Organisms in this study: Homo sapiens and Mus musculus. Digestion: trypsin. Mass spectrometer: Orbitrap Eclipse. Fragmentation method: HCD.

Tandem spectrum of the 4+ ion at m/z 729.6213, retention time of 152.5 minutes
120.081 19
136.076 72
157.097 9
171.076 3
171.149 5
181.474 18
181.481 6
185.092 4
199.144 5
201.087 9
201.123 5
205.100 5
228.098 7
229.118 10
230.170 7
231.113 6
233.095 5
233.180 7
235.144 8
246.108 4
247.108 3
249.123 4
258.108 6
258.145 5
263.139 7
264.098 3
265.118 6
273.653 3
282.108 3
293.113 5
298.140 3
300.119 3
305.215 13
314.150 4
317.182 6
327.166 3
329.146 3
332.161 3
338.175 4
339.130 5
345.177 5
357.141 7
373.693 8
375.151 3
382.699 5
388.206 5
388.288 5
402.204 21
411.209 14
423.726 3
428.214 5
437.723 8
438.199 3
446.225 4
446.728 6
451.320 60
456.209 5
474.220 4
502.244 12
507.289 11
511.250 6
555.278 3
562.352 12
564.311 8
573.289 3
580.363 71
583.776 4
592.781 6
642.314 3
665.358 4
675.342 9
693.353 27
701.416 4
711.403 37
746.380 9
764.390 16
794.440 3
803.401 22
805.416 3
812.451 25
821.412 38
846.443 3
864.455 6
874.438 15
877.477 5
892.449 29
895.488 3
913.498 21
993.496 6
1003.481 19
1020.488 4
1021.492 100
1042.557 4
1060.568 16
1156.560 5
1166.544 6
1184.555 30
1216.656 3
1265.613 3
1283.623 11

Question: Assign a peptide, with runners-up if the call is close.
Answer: [+304.2071]-W[+15.9949]GEAGAEYVVESTGVFTTMEK[+304.2071]
P(correct): 90%
Other candidates: none

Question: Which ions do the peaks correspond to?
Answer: {"451.32": "y1", "580.36": "y2", "711.40": "y3", "812.45": "y4", "913.50": "y5", "1060.57": "y6", "1216.66": "y8", "507.29": "b1", "564.31": "b2", "693.35": "b3", "764.39": "b4", "821.41": "b5", "892.45": "b6", "1021.49": "b7", "1184.56": "b8", "1283.62": "b9", "562.35": "y2-H2O", "794.44": "y4-H2O", "895.49": "y5-H2O", "1042.56": "y6-H2O", "675.34": "b3-H2O", "746.38": "b4-H2O", "803.40": "b5-H2O", "874.44": "b6-H2O", "1003.48": "b7-H2O", "1166.54": "b8-H2O", "1265.61": "b9-H2O", "665.36": "a3", "864.46": "a6", "993.50": "a7", "1156.56": "a8", "157.10": "internal-GV", "171.15": "internal-VV-CO", "199.14": "internal-VV", "201.09": "internal-EA", "201.12": "internal-VE-CO", "205.10": "internal-TM-CO", "228.10": "internal-STG-H2O", "229.12": "internal-VE", "231.11": "internal-FT-H2O", "233.10": "internal-TM", "235.14": "internal-YV-CO", "246.11": "internal-STG", "249.12": "internal-FT", "258.11": "internal-GEA", "258.15": "internal-TGV", "263.14": "internal-YV", "265.12": "internal-EY-CO", "293.11": "internal-EY", "329.15": "internal-EAGA", "345.18": "internal-STGV", "375.15": "internal-ESTG", "120.08": "Imm-F", "136.08": "Imm-Y", "305.22": "tag ion"}

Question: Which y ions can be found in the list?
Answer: y1, y2, y3, y4, y5, y6 and y8.

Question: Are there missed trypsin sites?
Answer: The peptide contains none.

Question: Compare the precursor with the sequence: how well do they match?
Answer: Since the calculated m/z is 729.6212, the error works out to +0.2 ppm.

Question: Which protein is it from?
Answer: Glyceraldehyde-3-phosphate dehydrogenase (Gapdh, P16858, Mus musculus), residues 85 to 105 (shared; other genes: 2).